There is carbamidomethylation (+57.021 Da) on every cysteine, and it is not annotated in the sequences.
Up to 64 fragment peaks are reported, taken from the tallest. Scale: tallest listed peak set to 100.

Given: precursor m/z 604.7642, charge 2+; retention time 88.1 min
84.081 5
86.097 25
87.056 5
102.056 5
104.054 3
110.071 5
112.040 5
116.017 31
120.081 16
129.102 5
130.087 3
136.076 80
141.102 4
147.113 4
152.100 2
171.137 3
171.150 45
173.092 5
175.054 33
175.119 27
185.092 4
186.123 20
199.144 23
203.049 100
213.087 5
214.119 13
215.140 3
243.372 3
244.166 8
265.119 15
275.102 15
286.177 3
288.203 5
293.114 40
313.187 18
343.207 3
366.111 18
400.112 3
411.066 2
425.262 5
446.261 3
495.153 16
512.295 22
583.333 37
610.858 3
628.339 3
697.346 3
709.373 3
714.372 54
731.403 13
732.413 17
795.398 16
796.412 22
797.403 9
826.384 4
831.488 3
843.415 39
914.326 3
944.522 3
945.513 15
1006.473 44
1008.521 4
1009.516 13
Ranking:
* [+42.0106]-CYEMASHLR: 0.99
Molecular formula: C50H77N15O16S2
Monoisotopic mass: 1207.5114 Da
Precursor mass error: +2.0 ppm
Intensity explained: 61%
Protein: Profilin-1 (PFN1, P07737)
Protein's organism: Homo sapiens
Order not fixed by the main ion series: none
Peak identities: L/I immonium at 86.097; E immonium at 102.056; M immonium at 104.054; H immonium at 110.071; Y immonium at 136.076; a1+ at 175.054; y1+ at 175.119; b1+ at 203.049; int. YE-CO at 265.119; int. YE-H2O at 275.102; y2+ at 288.203; int. YE at 293.114; b2+ at 366.111; y3+ at 425.262; b3+ at 495.153; y4+ at 512.295; y5+ at 583.333; y6-NH3+ at 697.346; y6+ at 714.372; y7-NH3+ at 826.384; y7+ at 843.415; y8+ at 1006.473

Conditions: Biological source: Homo sapiens. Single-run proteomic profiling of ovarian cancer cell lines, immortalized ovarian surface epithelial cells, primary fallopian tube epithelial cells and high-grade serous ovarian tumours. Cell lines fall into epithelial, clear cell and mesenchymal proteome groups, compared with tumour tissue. The sample: material: cell line; strain: CAOV3. The peptides result from digestion with trypsin. Fragmentation: HCD.